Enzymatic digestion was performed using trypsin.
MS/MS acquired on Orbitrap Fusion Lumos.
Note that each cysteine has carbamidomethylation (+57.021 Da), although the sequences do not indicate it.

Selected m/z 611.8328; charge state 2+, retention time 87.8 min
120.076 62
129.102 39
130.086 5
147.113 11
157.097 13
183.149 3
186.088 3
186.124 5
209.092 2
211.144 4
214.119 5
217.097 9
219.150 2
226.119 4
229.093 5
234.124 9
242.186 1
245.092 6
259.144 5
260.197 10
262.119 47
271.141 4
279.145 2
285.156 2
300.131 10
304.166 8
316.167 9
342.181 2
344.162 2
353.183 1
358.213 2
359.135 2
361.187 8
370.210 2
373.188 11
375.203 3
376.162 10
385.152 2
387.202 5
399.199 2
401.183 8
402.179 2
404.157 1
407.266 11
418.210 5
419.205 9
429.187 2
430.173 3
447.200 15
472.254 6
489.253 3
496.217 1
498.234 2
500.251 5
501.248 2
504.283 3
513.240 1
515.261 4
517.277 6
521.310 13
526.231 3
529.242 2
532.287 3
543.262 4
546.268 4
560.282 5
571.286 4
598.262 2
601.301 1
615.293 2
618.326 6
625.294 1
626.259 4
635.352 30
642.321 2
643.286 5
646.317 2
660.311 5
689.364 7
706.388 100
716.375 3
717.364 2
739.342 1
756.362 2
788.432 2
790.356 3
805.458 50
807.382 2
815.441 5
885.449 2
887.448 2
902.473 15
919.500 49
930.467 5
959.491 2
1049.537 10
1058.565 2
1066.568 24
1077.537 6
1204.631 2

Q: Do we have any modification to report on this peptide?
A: Modifications to report: none.

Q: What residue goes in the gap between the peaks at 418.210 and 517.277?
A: The peaks are 99.067 apart, matching valine (V) with residue mass 99.068.

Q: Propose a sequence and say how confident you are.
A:
1) GVFNVANNFLK, 0.99

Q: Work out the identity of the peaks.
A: a2 129.102 | y1-NH3 130.086 | y1 147.113 | b2 157.097 | int(AN) 186.088 | int(NV-CO) 186.124 | int(NV) 214.119 | int(NN) 229.093 | int(FN-CO) 234.124 | y2-H2O 242.186 | y2 260.197 | int(FN) 262.119 | int(NVA) 285.156 | int(ANN) 300.131 | b3 304.166 | int(VFN) 361.187 | int(NFL) 375.203 | int(NNF) 376.162 | int(NVAN) 399.199 | b4-NH3 401.183 | y3 407.266 | b4 418.210 | int(ANNF) 447.200 | b5-NH3 500.251 | y4-NH3 504.283 | b5 517.277 | y4 521.310 | b6-NH3 571.286 | y5-NH3 618.326 | y5 635.352 | y6-NH3 689.364 | y6 706.388 | y7-NH3 788.432 | y7 805.458 | y8-NH3 902.473 | y8 919.500 | y9-NH3 1049.537 | y9 1066.568

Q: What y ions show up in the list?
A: y1, y2, y3, y4, y5, y6, y7, y8 and y9.

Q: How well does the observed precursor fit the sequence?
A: Since the calculated m/z is 611.8326, the error works out to +0.4 ppm.

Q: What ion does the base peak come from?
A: The m/z 706.388 peak is y6, meaning the last 6 residues (ANNFLK), charge 1+.